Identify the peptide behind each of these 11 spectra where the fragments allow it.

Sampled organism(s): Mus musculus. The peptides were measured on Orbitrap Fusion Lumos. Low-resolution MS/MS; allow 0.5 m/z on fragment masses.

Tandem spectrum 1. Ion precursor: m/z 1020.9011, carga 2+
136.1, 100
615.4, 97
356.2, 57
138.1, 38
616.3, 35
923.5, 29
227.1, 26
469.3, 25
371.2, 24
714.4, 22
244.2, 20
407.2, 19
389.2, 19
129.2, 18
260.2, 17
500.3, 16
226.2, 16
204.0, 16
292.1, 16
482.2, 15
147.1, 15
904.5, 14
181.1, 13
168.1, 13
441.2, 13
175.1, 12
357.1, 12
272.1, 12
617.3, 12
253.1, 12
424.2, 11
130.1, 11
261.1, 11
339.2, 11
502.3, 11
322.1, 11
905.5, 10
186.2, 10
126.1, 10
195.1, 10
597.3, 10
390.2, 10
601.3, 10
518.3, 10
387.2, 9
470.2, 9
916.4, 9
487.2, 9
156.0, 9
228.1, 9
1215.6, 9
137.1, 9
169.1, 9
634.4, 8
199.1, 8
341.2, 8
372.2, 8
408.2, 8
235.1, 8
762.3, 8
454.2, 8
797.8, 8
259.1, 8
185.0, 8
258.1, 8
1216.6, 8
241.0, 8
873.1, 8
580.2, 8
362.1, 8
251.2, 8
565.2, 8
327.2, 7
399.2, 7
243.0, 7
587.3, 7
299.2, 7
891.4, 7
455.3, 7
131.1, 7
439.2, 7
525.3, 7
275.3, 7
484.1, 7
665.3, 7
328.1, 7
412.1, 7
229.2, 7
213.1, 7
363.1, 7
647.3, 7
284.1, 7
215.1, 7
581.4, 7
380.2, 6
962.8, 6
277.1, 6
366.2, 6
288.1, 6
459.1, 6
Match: SAYQDYDS[+79.9663]DSDVPEELK
Est. probability: 0.60
Other possibilities: SAYQDY[+79.9663]DSDSDVPEELK - 0.30; SAYQDYDSDS[+79.9663]DVPEELK - 0.05
Precursor neutral mass: 2039.788 Da
Peak labels for the first candidate: {"129.2": "y(1)-H2O", "136.1": "imm Y", "147.1": "y(1)", "260.2": "y(2)", "322.1": "b(3)", "371.2": "y(3)-H2O", "389.2": "y(3)", "518.3": "y(4)", "565.2": "b(5)", "597.3": "y(5)-H2O", "615.4": "y(5)", "616.3": "y(5) M+1", "714.4": "y(6)", "916.4": "y(8)", "1215.6": "y(11)-H3PO4", "1216.6": "y(11)-H3PO4 M+1"}

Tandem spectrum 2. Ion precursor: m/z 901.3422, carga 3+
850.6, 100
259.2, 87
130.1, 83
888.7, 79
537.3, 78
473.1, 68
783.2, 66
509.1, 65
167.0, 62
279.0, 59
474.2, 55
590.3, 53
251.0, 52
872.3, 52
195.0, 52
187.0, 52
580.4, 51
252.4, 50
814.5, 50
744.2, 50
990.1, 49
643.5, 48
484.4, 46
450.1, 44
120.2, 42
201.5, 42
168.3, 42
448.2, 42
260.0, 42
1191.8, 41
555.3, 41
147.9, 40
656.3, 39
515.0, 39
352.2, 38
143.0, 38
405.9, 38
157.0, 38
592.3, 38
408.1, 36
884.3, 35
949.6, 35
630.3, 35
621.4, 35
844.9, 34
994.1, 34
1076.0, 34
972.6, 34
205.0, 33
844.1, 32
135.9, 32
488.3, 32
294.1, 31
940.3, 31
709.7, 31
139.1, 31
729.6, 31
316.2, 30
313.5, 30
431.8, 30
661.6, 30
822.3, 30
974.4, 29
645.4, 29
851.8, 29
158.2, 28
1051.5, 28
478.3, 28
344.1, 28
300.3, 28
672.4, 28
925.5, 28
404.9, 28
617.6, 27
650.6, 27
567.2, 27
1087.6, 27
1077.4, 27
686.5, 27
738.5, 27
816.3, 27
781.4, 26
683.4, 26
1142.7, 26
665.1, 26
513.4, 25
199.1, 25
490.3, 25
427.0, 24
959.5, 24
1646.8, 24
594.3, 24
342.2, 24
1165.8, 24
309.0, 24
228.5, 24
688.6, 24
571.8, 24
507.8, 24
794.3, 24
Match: unidentified
Precursor neutral mass: 2701.005 Da

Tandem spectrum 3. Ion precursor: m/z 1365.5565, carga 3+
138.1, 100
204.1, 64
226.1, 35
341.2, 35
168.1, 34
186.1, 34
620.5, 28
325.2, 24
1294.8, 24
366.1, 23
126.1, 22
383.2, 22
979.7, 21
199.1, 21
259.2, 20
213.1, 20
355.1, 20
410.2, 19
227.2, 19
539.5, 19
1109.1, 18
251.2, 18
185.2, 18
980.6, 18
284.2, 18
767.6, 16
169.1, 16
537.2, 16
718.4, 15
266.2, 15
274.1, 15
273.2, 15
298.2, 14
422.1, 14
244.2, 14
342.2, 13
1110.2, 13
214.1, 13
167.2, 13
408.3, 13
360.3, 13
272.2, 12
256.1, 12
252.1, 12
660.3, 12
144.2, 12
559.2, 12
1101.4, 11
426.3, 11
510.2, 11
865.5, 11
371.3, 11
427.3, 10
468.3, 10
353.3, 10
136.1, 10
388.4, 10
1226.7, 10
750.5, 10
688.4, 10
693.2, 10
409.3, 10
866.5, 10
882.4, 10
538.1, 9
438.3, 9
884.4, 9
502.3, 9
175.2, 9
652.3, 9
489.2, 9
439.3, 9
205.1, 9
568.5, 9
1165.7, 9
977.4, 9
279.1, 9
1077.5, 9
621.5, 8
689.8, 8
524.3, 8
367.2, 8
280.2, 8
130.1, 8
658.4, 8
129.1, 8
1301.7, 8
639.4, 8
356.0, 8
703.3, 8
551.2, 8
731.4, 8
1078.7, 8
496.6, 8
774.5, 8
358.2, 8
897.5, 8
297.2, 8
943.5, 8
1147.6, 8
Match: none found
Precursor neutral mass: 4093.648 Da

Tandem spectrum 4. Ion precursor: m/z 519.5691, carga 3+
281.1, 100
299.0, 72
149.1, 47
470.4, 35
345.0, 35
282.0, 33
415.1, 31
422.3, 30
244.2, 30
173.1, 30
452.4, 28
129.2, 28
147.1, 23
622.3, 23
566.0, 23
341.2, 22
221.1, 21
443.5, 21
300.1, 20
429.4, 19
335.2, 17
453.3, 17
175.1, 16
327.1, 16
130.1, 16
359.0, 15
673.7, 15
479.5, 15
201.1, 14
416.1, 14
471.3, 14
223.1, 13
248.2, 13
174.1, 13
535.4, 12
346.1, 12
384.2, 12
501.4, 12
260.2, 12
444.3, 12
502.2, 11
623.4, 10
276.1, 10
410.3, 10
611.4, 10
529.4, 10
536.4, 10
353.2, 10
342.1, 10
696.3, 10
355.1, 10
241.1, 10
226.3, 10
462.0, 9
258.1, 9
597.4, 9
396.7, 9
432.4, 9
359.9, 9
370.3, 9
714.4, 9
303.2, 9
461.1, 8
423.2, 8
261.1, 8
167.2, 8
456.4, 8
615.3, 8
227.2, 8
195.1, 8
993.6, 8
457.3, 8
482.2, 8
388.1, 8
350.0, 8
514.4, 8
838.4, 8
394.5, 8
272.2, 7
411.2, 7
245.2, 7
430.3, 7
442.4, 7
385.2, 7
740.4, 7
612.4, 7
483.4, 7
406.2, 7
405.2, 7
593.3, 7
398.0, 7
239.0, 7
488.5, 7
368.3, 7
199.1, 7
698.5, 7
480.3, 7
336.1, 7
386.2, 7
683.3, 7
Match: ISQHGGSST[+79.9663]SLSSTK
Est. probability: 0.45
Other possibilities: ISQHGGSS[+79.9663]TSLSSTK - 0.40; ISQHGGS[+79.9663]STSLSSTK - 0.05
Precursor neutral mass: 1555.685 Da
Peak labels for the first candidate: {"147.1": "y(1)", "173.1": "a(2)", "201.1": "b(2)", "248.2": "y(2)", "335.2": "y(3)", "405.2": "y(4)-NH3", "422.3": "y(4)", "423.2": "y(4) M+1", "535.4": "y(5)", "622.3": "y(6)", "623.4": "y(6) M+1"}

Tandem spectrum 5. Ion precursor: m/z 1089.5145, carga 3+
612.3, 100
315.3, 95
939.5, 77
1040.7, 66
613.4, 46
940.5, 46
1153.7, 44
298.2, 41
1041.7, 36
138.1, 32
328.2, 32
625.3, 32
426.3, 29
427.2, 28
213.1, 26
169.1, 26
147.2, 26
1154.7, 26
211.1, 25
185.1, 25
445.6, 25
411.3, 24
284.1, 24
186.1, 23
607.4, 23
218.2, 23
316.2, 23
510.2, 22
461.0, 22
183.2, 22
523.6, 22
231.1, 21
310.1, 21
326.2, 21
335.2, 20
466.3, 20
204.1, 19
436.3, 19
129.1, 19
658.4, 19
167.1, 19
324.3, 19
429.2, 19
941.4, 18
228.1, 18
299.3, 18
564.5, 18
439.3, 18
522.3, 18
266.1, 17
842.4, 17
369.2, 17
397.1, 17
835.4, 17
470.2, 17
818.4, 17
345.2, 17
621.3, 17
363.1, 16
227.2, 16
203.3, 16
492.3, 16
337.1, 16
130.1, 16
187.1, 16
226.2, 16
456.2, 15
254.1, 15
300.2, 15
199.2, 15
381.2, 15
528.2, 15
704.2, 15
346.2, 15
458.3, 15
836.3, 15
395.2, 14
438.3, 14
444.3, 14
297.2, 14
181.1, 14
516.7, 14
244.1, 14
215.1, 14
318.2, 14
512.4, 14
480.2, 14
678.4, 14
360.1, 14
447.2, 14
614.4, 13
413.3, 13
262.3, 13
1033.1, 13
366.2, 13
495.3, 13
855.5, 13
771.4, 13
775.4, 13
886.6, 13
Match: no peptide assigned
Precursor neutral mass: 3265.522 Da

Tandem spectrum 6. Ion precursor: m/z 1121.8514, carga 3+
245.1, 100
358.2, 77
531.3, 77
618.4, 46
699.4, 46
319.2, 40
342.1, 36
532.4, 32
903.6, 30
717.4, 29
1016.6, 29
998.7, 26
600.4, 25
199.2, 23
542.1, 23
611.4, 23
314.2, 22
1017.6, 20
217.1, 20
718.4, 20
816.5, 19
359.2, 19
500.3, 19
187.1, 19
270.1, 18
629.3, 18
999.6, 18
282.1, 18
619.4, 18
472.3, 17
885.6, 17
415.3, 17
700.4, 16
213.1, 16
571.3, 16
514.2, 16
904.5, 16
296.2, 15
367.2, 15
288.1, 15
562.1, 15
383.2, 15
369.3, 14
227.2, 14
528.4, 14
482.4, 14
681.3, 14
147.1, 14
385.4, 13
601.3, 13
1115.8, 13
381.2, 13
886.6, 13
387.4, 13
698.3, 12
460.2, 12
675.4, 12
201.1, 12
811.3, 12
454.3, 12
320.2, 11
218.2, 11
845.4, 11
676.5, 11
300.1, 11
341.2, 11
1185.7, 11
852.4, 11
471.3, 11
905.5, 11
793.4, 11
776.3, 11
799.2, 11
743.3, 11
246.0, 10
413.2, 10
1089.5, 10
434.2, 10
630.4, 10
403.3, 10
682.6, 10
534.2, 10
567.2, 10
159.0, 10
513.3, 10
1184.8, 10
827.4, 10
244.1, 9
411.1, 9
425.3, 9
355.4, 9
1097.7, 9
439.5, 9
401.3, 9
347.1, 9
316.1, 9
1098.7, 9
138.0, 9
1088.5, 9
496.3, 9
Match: DELLGFTDQSFS[+79.9663]PEDAESLSVLSVVSPDTAK
Est. probability: 0.45
Other possibilities: DELLGFTDQSFSPEDAESLS[+79.9663]VLSVVSPDTAK - 0.20; DELLGFTDQSFSPEDAES[+79.9663]LSVLSVVSPDTAK - 0.15; DELLGFTDQS[+79.9663]FSPEDAESLSVLSVVSPDTAK - 0.10
Precursor neutral mass: 3362.532 Da
Peak labels for the first candidate: {"147.1": "y(1)", "201.1": "y(2)-NH3", "217.1": "a(2)", "227.2": "b(2)-H2O", "245.1": "b(2)", "319.2": "y(3)", "358.2": "b(3)", "359.2": "b(3) M+1", "434.2": "y(4)", "471.3": "b(4)", "513.3": "y(5)-H2O", "528.4": "b(5)", "531.3": "y(5)", "532.4": "y(5) M+1", "600.4": "y(6)-H2O", "618.4": "y(6)", "619.4": "y(6) M+1", "675.4": "b(6)", "699.4": "y(7)-H2O", "717.4": "y(7)", "816.5": "y(8)", "885.6": "y(9)-H2O", "903.6": "y(9)", "904.5": "y(9) M+1", "1016.6": "y(10)", "1017.6": "y(10) M+1", "1088.5": "b(10)-H2O", "1097.7": "y(11)-H2O"}

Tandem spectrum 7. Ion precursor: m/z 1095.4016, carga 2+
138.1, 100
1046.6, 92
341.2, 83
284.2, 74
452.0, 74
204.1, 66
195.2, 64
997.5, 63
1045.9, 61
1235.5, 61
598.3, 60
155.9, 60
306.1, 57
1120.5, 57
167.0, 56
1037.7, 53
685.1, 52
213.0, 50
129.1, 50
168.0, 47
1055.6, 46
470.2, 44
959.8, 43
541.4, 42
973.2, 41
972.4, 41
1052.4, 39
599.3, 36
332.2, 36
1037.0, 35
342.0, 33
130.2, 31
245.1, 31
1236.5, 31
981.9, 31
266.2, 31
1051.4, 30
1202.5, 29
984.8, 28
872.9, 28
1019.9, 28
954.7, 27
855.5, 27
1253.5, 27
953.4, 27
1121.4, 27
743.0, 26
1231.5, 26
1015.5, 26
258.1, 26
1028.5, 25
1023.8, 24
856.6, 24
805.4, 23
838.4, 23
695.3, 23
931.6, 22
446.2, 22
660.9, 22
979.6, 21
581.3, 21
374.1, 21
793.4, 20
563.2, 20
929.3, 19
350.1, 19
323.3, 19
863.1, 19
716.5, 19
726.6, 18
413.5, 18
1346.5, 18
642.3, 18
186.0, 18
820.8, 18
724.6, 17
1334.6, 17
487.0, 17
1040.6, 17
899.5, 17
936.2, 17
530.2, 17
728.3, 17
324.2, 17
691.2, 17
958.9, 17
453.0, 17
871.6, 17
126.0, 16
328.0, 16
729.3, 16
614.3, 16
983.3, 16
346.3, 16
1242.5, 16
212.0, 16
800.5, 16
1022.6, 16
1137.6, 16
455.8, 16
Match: FSDEEDGRDS[+79.9663]DEEGAEGHK selected as M+1
Est. probability: 0.99
Mods: phosphorylation on S10
Formula: C83H122N25O43P
Explained intensity: 26%
Precursor neutral mass: 2188.789 Da (M+1 peak)
Peak labels: {"129.1": "y(1)-H2O", "266.2": "y(2)-H2O", "284.2": "y(2)", "332.2": "b(3)-H2O", "341.2": "y(3)", "350.1": "b(3)", "470.2": "y(4)", "541.4": "y(5)", "581.3": "y(6)-NH3", "598.3": "y(6)", "695.3": "a(6)", "953.4": "y(9)-H2O or b(17)++", "972.4": "y(18)-H3PO4++", "1045.9": "p-H3PO4++", "1051.4": "b(9)", "1120.5": "b(10)-H3PO4", "1235.5": "b(11)-H3PO4", "1236.5": "b(11)-H3PO4 M+1", "1253.5": "y(11)"}

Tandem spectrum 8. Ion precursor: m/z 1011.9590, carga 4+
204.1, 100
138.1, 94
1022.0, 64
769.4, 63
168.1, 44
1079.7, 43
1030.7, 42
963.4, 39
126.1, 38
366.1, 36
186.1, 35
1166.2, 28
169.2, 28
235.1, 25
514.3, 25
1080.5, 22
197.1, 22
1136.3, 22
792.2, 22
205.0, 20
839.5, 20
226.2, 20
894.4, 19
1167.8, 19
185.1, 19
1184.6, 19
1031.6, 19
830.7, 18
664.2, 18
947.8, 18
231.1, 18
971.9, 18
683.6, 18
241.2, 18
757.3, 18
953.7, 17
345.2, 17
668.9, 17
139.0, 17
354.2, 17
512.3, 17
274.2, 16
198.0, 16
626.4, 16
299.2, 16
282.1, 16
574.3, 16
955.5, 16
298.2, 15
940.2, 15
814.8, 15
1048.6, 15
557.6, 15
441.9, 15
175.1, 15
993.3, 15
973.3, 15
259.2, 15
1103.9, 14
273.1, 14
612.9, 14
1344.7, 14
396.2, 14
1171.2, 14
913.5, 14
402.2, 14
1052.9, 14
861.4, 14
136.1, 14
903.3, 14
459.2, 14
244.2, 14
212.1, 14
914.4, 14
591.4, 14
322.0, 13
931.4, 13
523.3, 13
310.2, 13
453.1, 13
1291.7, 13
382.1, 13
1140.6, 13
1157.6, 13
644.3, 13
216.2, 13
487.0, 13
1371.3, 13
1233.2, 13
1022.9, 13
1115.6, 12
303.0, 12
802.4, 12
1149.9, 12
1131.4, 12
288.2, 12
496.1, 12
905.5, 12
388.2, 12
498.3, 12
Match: unidentified
Precursor neutral mass: 4043.807 Da

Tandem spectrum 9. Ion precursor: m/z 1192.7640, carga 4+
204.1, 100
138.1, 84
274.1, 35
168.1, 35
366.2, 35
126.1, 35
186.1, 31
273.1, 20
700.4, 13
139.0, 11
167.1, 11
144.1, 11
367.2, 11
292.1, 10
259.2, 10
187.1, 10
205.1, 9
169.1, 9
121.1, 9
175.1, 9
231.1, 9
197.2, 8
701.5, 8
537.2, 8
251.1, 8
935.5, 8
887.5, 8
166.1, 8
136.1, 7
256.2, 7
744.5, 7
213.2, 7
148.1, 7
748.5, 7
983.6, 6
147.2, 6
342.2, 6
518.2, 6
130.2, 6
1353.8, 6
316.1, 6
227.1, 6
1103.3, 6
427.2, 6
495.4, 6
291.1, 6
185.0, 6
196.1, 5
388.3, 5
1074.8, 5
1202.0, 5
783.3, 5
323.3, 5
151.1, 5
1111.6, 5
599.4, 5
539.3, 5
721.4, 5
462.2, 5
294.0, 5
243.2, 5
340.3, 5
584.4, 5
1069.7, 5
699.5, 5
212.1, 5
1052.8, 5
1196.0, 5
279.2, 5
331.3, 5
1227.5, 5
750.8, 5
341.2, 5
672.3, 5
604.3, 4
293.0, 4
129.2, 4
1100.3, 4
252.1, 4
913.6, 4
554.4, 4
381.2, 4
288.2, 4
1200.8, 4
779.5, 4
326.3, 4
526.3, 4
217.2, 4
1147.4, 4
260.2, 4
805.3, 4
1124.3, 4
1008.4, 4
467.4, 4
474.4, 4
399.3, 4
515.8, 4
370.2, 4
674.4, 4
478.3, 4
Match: unassigned
Precursor neutral mass: 4767.027 Da

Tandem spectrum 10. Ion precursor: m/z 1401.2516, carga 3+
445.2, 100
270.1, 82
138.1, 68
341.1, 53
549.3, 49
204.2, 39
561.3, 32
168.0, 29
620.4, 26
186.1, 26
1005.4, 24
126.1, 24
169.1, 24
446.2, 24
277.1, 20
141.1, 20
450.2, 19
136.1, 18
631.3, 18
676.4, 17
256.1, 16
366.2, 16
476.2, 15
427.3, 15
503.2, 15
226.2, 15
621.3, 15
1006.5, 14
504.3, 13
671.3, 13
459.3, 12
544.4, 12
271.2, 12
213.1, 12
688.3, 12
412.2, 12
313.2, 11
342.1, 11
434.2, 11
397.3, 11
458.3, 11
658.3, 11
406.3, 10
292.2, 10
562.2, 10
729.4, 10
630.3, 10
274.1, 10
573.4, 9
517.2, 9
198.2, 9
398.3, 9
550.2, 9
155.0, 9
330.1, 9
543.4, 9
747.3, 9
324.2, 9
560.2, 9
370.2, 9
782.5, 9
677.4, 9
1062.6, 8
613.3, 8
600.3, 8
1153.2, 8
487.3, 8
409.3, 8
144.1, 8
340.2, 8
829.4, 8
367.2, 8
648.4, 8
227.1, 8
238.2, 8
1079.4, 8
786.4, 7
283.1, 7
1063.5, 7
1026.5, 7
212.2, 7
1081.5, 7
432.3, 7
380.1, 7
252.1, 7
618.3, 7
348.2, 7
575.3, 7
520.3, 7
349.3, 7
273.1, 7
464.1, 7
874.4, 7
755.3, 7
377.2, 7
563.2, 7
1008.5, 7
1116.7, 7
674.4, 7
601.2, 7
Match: unknown
Precursor neutral mass: 4200.733 Da

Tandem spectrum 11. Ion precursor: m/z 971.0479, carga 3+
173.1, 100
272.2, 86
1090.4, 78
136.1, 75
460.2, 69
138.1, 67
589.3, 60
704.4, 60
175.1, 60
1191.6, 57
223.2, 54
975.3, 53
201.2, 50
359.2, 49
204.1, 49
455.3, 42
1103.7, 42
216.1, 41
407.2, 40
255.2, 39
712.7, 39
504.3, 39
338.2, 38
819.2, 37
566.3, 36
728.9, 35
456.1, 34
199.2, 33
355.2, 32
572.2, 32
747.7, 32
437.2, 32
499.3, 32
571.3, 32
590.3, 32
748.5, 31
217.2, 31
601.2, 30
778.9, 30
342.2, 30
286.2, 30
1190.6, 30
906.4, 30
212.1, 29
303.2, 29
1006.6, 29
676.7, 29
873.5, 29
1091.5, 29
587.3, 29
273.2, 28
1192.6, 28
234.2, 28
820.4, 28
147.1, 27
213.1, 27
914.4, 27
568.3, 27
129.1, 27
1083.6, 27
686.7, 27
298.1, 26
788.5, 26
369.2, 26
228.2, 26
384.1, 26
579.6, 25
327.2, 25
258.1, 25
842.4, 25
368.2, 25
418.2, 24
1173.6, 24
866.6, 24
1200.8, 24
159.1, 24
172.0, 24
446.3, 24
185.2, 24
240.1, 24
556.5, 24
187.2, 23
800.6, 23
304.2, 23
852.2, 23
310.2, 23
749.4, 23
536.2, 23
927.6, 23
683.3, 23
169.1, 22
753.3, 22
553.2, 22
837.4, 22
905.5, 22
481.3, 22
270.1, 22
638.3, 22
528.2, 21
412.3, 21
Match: SISQSSTDSYSSAASYTDS[+79.9663]SDDETSPR
Est. probability: 0.60
Other possibilities: SIS[+79.9663]QSSTDSYSSAASYTDSSDDETSPR - 0.10; SISQSSTDSYSSAASYTDSS[+79.9663]DDETSPR - 0.10
Precursor neutral mass: 2910.122 Da
Peak labels for the first candidate: {"136.1": "imm Y", "173.1": "a(2)", "175.1": "y(1)", "201.2": "b(2)", "270.1": "b(3)-H2O", "272.2": "y(2)", "342.2": "y(3)-NH3", "359.2": "y(3)", "460.2": "y(4)", "589.3": "y(5)", "704.4": "y(6)", "906.4": "y(8)", "1090.4": "y(10)-H3PO4", "1091.5": "y(10)-H3PO4 M+1"}